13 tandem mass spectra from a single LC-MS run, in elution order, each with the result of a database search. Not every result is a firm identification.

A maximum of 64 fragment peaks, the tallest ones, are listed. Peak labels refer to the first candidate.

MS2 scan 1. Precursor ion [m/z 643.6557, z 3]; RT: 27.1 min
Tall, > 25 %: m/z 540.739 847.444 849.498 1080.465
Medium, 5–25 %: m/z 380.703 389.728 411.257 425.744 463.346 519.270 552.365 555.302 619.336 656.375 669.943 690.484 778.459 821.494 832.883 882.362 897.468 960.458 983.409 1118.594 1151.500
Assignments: 389.73 b7 2+, 540.74 y9 2+, 552.37 b5, 778.46 b7, 849.50 b8, 882.36 y7, 983.41 y8, 1080.47 y9, 1151.50 y10
Call: RKPGLPEAPTNM[+31.9898]LDDSR
Certainty: doubtful
Neutral mass: 1927.945 Da

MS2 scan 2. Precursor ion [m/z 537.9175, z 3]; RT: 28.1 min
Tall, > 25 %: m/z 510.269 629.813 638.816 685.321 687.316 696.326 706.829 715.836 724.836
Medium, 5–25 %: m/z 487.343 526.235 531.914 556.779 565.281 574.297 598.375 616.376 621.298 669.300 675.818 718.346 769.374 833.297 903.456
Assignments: 487.34 y4, 510.27 y8 2+, 531.91 prec-H2O 3+, 565.28 y9-H2O 2+, 574.30 y9 2+, 598.38 y5-H2O, 616.38 y5, 629.81 y10-H2O 2+, 638.82 y10 2+, 687.32 y11-H2O 2+, 696.33 y11 2+, 715.84 y12-H2O 2+, 724.84 y12 2+, 769.37 y6
Call: YGDEQHLEEALKR plus an aluminium ion in place of three protons (+23.958 Da), site not determined
Certainty: fairly confident
Neutral mass: 1610.731 Da

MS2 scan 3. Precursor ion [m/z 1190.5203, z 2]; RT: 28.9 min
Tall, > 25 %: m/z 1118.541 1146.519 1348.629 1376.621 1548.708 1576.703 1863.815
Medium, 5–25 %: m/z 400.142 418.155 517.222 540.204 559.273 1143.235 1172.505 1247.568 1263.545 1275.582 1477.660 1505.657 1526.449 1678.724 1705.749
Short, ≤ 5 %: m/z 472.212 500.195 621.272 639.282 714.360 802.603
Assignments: 400.14 b4-H2O, 418.16 b4, 500.20 b5-NH3, 517.22 b5, 559.27 y5, 1118.54 y12, 1247.57 y13, 1376.62 y14, 1505.66 y15, 1576.70 y16, 1705.75 y17, 1863.82 y19
Call: NSSEVSAEAET[+27.9949]EGGSSTAVDEAPK
Certainty: doubtful
Other contenders: NSSEVSAEAETEGGSS[+27.9949]TAVDEAPK, doubtful; NSSEVSAEAETEGGS[+27.9949]STAVDEAPK, doubtful; NSSEVSAEAETEGGSST[+27.9949]AVDEAPK, doubtful
Neutral mass: 2379.026 Da

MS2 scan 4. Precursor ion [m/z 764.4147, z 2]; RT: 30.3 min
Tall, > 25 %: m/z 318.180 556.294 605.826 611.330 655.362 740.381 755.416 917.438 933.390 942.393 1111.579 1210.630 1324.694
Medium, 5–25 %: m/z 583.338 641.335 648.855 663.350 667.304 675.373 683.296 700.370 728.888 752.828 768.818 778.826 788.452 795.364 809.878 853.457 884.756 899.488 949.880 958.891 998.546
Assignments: 318.18 b3, 556.29 y9 2+, 583.34 a5, 605.83 y10 2+, 611.33 b5, 655.36 y11 2+, 675.37 y6, 728.89 y12 2+, 740.38 b6, 755.42 prec-H2O 2+, 788.45 y7, 853.46 b7, 899.49 y8-H2O, 1111.58 y9, 1210.63 y10, 1324.69 b11
Call: AFVVH[+57.0215]ELKDDLGK
Certainty: leaning
Neutral mass: 1526.815 Da

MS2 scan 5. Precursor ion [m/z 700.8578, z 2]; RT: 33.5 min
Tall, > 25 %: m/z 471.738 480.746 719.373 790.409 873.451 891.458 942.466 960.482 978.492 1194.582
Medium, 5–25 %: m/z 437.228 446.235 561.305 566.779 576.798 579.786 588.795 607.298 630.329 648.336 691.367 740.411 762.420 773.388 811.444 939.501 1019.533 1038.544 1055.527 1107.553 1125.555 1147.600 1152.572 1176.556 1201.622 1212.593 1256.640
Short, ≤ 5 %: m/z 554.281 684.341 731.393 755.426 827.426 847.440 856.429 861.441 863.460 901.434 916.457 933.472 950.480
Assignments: 437.23 b8-H2O 2+, 446.24 b8 2+, 480.75 b9-H2O 2+, 554.28 b10-H2O 2+, 561.31 b4, 630.33 b5-H2O, 648.34 b5, 719.37 b6, 762.42 a7, 773.39 b7-NH3, 790.41 b7, 863.46 a8, 873.45 b8-H2O, 891.46 b8, 960.48 b9-H2O, 978.49 b9, 1107.55 b10-H2O, 1125.56 b10, 1194.58 b11-H2O, 1212.59 b11
Call: K[+57.0215]FVESAATSFSVA
Certainty: leaning
Neutral mass: 1399.701 Da

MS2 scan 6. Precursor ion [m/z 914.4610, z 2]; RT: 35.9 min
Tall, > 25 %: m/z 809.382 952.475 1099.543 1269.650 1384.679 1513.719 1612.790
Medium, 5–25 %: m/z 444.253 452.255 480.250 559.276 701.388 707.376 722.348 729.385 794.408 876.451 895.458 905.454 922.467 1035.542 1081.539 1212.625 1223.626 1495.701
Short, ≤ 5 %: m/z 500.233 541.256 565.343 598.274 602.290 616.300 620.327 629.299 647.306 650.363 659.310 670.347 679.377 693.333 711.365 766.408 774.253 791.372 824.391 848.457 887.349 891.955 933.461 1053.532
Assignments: 444.25 b4, 480.25 y4, 541.26 b5-H2O, 559.28 b5, 598.27 b6-H2O, 616.30 b6, 650.36 y6, 701.39 a7, 707.38 y7, 711.37 b7-H2O, 729.39 b7, 794.41 y8, 848.46 a8, 876.45 b8, 895.46 y9, 905.45 prec-H2O 2+, 933.46 b9, 952.48 y10, 1081.54 y11-H2O, 1099.54 y11, 1212.63 y12, 1269.65 y13, 1384.68 y14, 1495.70 y15-H2O, 1513.72 y15, 1612.79 y16
Call: SKVEDGIFGTSGGIGFT[+27.9949]K
Certainty: tentative
Other contenders: SKVEDGIFGTS[+27.9949]GGIGFTK, doubtful; SKVEDGIFGT[+27.9949]SGGIGFTK, doubtful
Neutral mass: 1826.907 Da

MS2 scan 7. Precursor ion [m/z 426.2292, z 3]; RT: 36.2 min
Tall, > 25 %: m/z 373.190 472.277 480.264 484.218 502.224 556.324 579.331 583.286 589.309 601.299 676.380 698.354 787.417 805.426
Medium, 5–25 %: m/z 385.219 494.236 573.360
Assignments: 373.19 D[-18.0106]FK internal, 480.26 y3, 579.33 y4, 583.29 b5-H2O, 589.31 y9 2+, 601.30 b5, 676.38 y5, 698.35 b6, 787.42 y6-H2O, 805.43 y6
Call: VD[-18.0106]FKEPVWFK
Certainty: fairly confident
Formula: C65H89N13O14 | Neutral mass: 1275.666 Da

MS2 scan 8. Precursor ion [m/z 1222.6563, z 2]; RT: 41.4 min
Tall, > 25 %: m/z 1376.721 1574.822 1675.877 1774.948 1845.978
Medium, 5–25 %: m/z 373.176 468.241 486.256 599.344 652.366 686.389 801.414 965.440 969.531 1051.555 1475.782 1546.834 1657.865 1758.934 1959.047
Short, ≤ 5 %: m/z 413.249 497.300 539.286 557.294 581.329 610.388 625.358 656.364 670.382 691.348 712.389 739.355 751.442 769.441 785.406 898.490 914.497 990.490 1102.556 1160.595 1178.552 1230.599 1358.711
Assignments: 373.18 b4, 468.24 b5-H2O, 486.26 b5, 581.33 b6-H2O, 599.34 b6, 652.37 b7-H2O, 670.38 b7, 686.39 y6, 691.35 PLDHID internal, 751.44 b8-H2O, 769.44 b8, 801.41 y7, 898.49 b9, 914.50 y8, 969.53 b10, 1051.56 y9, 1358.71 y12-H2O, 1376.72 y12, 1475.78 y13, 1546.83 y14, 1657.87 y15-H2O, 1675.88 y15, 1758.93 b17, 1774.95 y16, 1845.98 y17, 1959.05 y18
Call: SVADIIAVEAVPLDHIDPSQVQK
Certainty: confident
Formula: C108H178N28O36 | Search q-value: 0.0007 | Neutral mass: 2443.298 Da

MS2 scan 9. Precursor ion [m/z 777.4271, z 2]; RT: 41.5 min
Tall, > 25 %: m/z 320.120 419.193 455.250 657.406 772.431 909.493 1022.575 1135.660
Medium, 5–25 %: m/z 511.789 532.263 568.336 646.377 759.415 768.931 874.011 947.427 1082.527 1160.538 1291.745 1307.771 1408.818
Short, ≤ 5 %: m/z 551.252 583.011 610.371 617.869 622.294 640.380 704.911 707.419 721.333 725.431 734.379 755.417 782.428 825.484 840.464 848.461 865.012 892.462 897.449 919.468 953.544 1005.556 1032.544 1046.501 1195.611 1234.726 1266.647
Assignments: 320.12 b3, 419.19 b4, 455.25 y8 2+, 511.79 y9 2+, 568.34 y10 2+, 617.87 y11 2+, 640.38 y6-NH3, 646.38 y12 2+, 657.41 y6, 772.43 y7, 782.43 b7, 892.46 y8-NH3, 897.45 b8, 909.49 y8, 1005.56 y9-NH3, 1022.58 y9, 1082.53 b10, 1135.66 y10, 1195.61 b11, 1234.73 y11, 1266.65 b12, 1291.75 y12
Call: [+27.9949]-SFGVLIHDQGIALR
Certainty: leaning
Other contenders: S[+27.9949]FGVLIHDQGIALR, doubtful
Neutral mass: 1552.840 Da

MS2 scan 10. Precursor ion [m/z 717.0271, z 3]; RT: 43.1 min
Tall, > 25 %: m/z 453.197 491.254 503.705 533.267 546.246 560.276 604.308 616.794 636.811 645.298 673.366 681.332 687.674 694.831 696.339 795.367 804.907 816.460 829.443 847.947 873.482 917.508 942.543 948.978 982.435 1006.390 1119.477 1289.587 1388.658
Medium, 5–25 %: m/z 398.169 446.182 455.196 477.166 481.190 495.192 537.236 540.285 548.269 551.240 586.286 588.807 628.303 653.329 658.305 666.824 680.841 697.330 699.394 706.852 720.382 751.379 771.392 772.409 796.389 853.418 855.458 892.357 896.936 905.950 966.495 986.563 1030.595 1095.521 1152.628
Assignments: 477.17 b4, 495.19 b9-NH3 2+, 503.71 b9 2+, 533.27 y5, 551.24 b10-H2O 2+, 586.29 y6-H2O, 604.31 y6, 616.79 b11 2+, 658.31 b12-H2O 2+, 816.46 y8, 892.36 b8, 917.51 y9, 1006.39 b9, 1030.60 y10, 1119.48 b10
Call: HLSDPFGNNLLTVIAGTAER + an aluminium ion in place of three protons (+23.958 Da) (site open)
Certainty: tentative
Neutral mass: 2148.059 Da

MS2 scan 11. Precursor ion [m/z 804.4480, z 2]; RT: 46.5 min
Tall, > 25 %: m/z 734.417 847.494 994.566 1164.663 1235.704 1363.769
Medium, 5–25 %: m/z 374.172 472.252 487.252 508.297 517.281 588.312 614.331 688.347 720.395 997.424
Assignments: 374.17 PEF internal, 614.33 b7, 734.42 y6, 847.49 y7, 994.57 y8, 1164.66 y10, 1235.70 y11, 1363.77 y13
Call: MLGAAGIFIPEFLTK
Certainty: fairly confident
Formula: C77H122N16O19S | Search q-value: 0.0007 | Neutral mass: 1606.881 Da

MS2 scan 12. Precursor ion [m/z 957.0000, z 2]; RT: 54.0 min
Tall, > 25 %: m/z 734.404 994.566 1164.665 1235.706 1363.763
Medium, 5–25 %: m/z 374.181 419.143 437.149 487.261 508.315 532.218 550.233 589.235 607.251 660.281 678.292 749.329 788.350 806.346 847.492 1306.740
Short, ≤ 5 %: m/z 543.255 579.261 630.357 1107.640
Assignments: 419.14 b3-H2O, 437.15 b3, 508.32 y4, 532.22 b4-H2O, 543.26 b5-CH4SO, 550.23 b4, 579.26 a5, 607.25 b5, 660.28 b6-H2O, 678.29 b6, 734.40 y6, 749.33 b7, 806.35 b8, 847.49 y7, 994.57 y8, 1107.64 y9, 1164.67 y10, 1235.71 y11, 1306.74 y12, 1363.76 y13
Call: W[+31.9898]AM[+15.9949]LGAAGIFIPEFLTK
Certainty: fairly confident
Formula: C91H137N19O24S | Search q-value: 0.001 | Neutral mass: 1911.985 Da

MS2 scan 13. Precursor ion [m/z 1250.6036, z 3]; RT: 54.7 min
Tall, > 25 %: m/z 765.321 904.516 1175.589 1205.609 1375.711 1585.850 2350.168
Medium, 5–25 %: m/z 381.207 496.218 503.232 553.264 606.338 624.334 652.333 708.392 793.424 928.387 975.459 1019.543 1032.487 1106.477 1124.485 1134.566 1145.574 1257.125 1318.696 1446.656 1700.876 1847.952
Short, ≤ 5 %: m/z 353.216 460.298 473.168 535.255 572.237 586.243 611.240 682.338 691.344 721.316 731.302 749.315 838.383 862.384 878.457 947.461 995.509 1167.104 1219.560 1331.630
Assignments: 353.22 a4, 381.21 b4, 496.22 GQYF internal, 535.26 b6-H2O, 553.26 b6, 624.33 a7, 652.33 b7, 691.34 b8-H2O, 708.39 y6, 793.42 y15 2+, 838.38 b9, 904.52 y8, 1019.54 y9, 1106.48 b12-H2O, 1124.49 b12, 1134.57 y10, 1175.59 y22 2+, 1205.61 y11, 1219.56 b13-H2O, 1257.13 y23 2+, 1318.70 y12, 1375.71 y13, 1585.85 y15, 1700.88 y16, 1847.95 y17, 2350.17 y22
Call: IN[-17.0265]GLDGVGEGNDLYPGGQYFDPLGLADDPVTFAELK
Certainty: doubtful
Neutral mass: 3748.789 Da

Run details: The biological source of the sample is Arabidopsis thaliana. The sample: strain: Col-0; time: 2.5 weeks growth; medium: soil, 16 hour photoperiod. The proteins were cleaved with trypsin. These spectra were measured on Q Exactive.